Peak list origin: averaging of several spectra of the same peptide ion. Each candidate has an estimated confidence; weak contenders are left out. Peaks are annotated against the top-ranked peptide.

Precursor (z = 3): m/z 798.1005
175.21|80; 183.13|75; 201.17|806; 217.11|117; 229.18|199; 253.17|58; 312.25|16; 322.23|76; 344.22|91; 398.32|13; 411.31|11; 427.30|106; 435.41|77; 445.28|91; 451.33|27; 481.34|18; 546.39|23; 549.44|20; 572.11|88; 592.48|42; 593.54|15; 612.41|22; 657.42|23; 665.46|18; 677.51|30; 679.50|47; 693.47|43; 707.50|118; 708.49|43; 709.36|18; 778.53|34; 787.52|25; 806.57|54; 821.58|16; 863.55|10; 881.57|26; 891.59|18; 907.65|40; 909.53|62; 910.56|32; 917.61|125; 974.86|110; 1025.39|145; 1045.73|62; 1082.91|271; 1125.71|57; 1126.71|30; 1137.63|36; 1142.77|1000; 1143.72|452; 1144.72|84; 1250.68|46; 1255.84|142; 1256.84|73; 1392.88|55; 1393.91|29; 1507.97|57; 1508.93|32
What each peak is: y1 (175.21), a2 (201.17), b2 (229.18), y2 (322.23), b3 (344.22), b4-H2O (427.30), y3 (435.41), b4 (445.28), y9^2+ (572.11), y6-NH3 (787.52), y7 (917.61), y16^2+ (974.86), y17^2+ (1025.39), y8 (1045.73), y18^2+ (1082.91), y9-NH3 (1125.71), y9-NH3 isotope (1126.71), b10 (1137.63), y9 (1142.77), y9 isotope (1143.72), b11 (1250.68), y10 (1255.84), y10 isotope (1256.84), y11 (1392.88), y11 isotope (1393.91), y12 (1507.97), y12 isotope (1508.93)
Peptide: DLDTVDLLDHLPQLQQLLFR
Certainty: confident, 99%
Theoretical neutral mass: 2391.2798 Da | Order not shown by the fragments: D1-L2, V5-L8, L14-L17

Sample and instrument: The sample under study is from Zea mays. The peptide ions were fragmented by HCD. Expect fragment mass errors of up to 0.5 m/z.